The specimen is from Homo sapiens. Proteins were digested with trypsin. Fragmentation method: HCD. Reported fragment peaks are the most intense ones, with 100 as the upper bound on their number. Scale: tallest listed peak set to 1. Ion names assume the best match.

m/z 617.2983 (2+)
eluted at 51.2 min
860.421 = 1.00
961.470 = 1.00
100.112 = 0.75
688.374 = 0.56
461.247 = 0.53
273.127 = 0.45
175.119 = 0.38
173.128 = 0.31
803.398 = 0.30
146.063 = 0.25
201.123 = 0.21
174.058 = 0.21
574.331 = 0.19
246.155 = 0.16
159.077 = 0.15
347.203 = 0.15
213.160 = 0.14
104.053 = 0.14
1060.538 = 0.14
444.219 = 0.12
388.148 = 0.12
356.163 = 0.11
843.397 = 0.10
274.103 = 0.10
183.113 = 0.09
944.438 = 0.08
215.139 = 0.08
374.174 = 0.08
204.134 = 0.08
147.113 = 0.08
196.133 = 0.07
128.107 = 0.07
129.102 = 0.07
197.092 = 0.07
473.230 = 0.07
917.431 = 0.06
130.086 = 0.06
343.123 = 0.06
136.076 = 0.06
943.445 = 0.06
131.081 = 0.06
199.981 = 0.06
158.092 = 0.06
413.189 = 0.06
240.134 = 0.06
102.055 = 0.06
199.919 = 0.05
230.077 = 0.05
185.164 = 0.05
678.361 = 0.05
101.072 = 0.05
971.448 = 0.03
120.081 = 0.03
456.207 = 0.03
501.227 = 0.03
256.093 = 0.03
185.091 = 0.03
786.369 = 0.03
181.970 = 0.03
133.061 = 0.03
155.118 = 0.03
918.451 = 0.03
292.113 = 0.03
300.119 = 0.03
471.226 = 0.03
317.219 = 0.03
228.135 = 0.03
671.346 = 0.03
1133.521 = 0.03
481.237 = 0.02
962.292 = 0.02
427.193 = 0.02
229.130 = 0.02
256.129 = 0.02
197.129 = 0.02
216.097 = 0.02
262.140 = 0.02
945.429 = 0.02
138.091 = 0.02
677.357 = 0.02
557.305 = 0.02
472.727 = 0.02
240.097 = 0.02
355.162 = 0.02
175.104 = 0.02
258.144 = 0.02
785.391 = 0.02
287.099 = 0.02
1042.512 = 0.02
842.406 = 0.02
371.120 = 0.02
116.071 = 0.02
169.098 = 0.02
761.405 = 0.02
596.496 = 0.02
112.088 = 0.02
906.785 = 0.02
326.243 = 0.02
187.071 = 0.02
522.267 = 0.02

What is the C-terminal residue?
Arginine, symbol R.

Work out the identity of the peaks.
y1+ +R = 175.119, y2+ +A = 246.155, y3+ +T = 347.203, y4+ +N = 461.247, y5+ +I = 574.331, y6+ +N = 688.374, y7+ +D = 803.398, y8+ +G = 860.421, y9+ +T = 961.470, y9++ = 481.237, y10+ +V = 1060.538, b1+ +(+42.01)-M = 174.058, b2+ +V = 273.127, b3+ +T = 374.174, y1-NH3+ = 158.092, y2-NH3+ = 229.130, y4-NH3+ = 444.219, y5-NH3+ = 557.305, y6-NH3+ = 671.346, y7-H2O+ = 785.391, y7-NH3+ = 786.369, y8-H2O+ = 842.406, y8-NH3+ = 843.397, y9-NH3+ = 944.438, y9-NH3++ = 472.727, b3-H2O+ = 356.163, b4-H2O+ = 413.189, a1+ = 146.063, internal-TG-CO = 131.081, internal-TG = 159.077, internal-VT-CO = 173.128, internal-VT-H2O = 183.113, internal-VT = 201.123, internal-NT = 216.097, internal-NI = 228.135, internal-DN = 230.077, internal-VTG-H2O = 240.134, internal-TGD-H2O = 256.093, internal-VTG = 258.144, internal-TGD = 274.103, internal-GDN = 287.099, internal-TGDN = 388.148, M immonium = 104.053, R-NH3 immonium = 112.088

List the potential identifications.
(+42.01)-MVTGDNINTAR
Probability: 0.99

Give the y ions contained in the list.
y1, y2, y3, y4, y5, y6, y7, y8, y9 and y10.

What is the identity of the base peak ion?
Peak at m/z 860.421, assigned y8+: the last 8 residues (GDNINTAR), charge 1+.

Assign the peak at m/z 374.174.
m/z 374.174: b3+, the first 3 residues (MVT), charge 1+.

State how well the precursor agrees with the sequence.
The calculated m/z equals 617.2982; accordingly, the error equals +0.1 ppm.